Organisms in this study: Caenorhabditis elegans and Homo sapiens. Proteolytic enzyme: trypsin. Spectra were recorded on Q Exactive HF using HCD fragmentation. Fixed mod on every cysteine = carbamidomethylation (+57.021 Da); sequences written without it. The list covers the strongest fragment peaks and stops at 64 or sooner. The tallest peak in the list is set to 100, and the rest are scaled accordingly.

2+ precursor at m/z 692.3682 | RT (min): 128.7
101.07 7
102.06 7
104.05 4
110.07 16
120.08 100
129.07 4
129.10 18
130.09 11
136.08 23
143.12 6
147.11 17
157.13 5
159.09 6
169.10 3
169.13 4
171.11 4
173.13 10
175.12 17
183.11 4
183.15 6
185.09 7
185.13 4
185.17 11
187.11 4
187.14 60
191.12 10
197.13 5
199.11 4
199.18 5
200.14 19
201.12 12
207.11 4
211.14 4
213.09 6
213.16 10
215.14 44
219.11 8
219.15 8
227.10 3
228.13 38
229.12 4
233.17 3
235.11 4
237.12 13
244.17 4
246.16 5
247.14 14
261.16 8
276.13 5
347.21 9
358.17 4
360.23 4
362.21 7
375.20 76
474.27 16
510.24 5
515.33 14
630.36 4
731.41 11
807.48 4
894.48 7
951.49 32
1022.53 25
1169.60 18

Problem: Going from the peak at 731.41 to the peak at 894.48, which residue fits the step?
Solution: Measured gap 163.07 versus residue mass 163.06: a match to tyrosine (Y).

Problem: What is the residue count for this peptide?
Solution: 12 residues long.

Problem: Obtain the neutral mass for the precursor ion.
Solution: With 1.00728 as the proton mass, (m/z − 1.00728) × 2 = 1382.722 Da.

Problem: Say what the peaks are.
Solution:
y1 175.12
y4 515.33
y5 630.36
y6 731.41
y7 894.48
y8 951.49
y9 1022.53
y10 1169.60
b2 215.14
b3 362.21
b2-H2O 197.13
a2 187.14
AG-CO internal 101.07
AG internal 129.07
FA-CO internal 191.12
NI-CO internal 200.14
FA internal 219.11
NI internal 228.13
FAG internal 276.13
F immonium 120.08
Y immonium 136.08

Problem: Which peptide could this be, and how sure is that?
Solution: TLFAGYTDNIIR (high)